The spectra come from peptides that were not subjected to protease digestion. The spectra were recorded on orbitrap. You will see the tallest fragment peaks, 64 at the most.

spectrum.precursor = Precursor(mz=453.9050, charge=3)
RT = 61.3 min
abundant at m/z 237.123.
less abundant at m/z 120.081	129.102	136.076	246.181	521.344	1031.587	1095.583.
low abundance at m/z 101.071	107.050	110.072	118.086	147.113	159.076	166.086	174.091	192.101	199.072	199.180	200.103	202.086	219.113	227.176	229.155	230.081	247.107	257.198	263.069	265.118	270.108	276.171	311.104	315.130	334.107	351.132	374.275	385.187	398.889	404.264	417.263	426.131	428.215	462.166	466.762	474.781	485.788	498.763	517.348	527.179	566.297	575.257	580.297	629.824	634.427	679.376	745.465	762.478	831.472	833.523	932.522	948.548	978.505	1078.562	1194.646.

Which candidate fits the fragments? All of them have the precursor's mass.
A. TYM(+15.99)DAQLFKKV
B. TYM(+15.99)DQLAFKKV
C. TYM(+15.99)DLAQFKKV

Candidate A: TYM(+15.99)DAQLFKKV. Looking at matched b and y ions, we get 14 for A, 12 for B and 12 for C.

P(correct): 99%
Ion assignments: [(118.086, "y1"), (246.181, "y2"), (374.275, "y3"), (521.344, "y4"), (634.427, "y5"), (762.478, "y6"), (833.523, "y7"), (417.263, "y7^2+"), (948.548, "y8"), (474.781, "y8^2+"), (1095.583, "y9"), (629.824, "y10^2+"), (265.118, "b2"), (527.179, "b4"), (229.155, "y2-NH3"), (745.465, "y6-NH3"), (1031.587, "y9-CH4SO"), (1078.562, "y9-NH3"), (1194.646, "y10-CH4SO"), (247.107, "b2-H2O"), (237.123, "a2"), (200.103, "int. AQ"), (257.198, "int. KK"), (263.069, "int. M(+15.99)D"), (276.171, "int. FK"), (311.104, "int. YM(+15.99)"), (315.130, "int. DAQ"), (334.107, "int. M(+15.99)DA"), (404.264, "int. FKK"), (426.131, "int. YM(+15.99)D"), (428.215, "int. DAQL"), (462.166, "int. M(+15.99)DAQ"), (517.348, "int. LFKK"), (101.071, "imm(Q)"), (120.081, "imm(F)"), (136.076, "imm(Y)")]